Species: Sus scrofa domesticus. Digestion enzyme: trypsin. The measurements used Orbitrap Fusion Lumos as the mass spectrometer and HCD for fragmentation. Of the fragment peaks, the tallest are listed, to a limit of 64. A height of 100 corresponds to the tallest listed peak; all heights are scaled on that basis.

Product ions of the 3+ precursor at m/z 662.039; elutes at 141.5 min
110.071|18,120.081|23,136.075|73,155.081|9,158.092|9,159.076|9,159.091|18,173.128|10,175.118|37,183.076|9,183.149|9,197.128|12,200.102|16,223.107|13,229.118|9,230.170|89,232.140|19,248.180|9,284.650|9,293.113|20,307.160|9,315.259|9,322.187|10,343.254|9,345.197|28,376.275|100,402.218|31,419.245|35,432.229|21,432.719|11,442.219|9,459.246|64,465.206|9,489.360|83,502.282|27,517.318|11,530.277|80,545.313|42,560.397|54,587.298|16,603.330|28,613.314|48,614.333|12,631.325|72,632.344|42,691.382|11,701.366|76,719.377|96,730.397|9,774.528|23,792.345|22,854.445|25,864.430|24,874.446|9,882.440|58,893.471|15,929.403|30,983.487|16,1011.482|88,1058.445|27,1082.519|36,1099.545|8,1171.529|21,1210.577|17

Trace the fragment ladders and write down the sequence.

The precursor sits at m/z 662.039 with charge 3+, so the neutral mass is 1983.095 Da.

Start at 19.018 (water plus a proton) and follow the y series from the C-terminus:
y1 376.275: +357.257 = K(+229.16)
y2 489.360: +113.085 = L/I
y3 560.397: +71.037 = A
y5 774.528: +214.131 = possibly L/I + T
Difference between MH+ and the last y ion: 1209.57 = an open gap

Reading the b ions from the N-terminus, with a proton (1.007) as the start:
b1 345.197: +344.190 = D with the terminal +229.16
b2 432.229: +87.032 = S
b3 545.313: +113.084 = L/I
b4 632.344: +87.031 = S
b5 719.377: +87.033 = S
b6 882.440: +163.063 = Y
b7 1011.482: +129.042 = E
b8 1082.519: +71.037 = A
b9 1210.577: +128.058 = Q

From these steps alone: [+229.1629]-DSLSSYEAQ[214.131]ALK[+229.1629]. L = Leu or Ile.

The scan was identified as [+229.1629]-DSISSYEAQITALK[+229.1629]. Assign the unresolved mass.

- IT: calculated 214.132, observed 214.131
Peptide mass: 1983.093 Da (calculated).

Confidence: 99%
Annotation:
mz,ion
136.075,imm(Y)
200.102,internal AQ
230.170,whole tag
293.113,internal YE
345.197,b1
376.275,y1
432.229,b2
489.360,y2
517.318,a3
545.313,b3
560.397,y3
614.333,b4-H2O
632.344,b4
691.382,a5
701.366,b5-H2O
719.377,b5
774.528,y5
854.445,a6
864.430,b6-H2O
882.440,b6
983.487,a7
1011.482,b7
1082.519,b8
1210.577,b9